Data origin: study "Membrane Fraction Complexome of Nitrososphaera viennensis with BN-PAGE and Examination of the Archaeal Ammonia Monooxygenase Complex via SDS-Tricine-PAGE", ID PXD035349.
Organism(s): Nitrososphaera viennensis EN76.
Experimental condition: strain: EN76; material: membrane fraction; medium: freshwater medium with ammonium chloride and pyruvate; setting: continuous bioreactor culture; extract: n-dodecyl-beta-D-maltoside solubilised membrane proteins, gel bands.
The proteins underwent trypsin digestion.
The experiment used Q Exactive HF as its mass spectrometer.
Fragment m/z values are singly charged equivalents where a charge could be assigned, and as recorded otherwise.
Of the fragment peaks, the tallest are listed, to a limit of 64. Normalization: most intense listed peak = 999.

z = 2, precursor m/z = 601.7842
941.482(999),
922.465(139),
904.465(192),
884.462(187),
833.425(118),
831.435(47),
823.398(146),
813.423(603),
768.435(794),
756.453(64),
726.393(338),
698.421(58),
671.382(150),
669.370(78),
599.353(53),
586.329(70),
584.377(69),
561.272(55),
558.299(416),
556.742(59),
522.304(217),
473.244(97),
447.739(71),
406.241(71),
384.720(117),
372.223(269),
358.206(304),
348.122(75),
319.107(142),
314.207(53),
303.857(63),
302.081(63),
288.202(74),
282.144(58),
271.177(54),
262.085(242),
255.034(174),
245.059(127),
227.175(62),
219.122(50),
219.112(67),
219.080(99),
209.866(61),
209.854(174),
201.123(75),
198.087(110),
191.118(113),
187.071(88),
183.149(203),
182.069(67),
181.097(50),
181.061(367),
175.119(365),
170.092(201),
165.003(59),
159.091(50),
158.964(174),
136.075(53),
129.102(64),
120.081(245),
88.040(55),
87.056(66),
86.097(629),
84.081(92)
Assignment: NM(+15.99)GASGFSLFR
ID confidence: 0.98
Next best: -
PTMs: oxidation on M2 | Chemical formula: C52H79N15O16S | Theoretical neutral mass: 1201.5550 Da | Precursor error: -1.0 ppm | Share of listed intensity explained: 43% | Protein match: ABC uptake transporter, permease protein (NVIE_024170, A0A060HU95) | Location: 175-185 | Observed mass: 1201.554 Da
What each peak is: 175.12 is y1; 522.30 is y4; 669.37 is y5; 726.39 is y6; 813.42 is y7; 884.46 is y8; 941.48 is y9; 262.09 is b2; 319.11 is b3; 198.09 is b2-CH4SO; 245.06 is b2-NH3; 302.08 is b3-NH3; 87.06 is a1; 201.12 is int(SL); 86.10 is imm L/I; 120.08 is imm F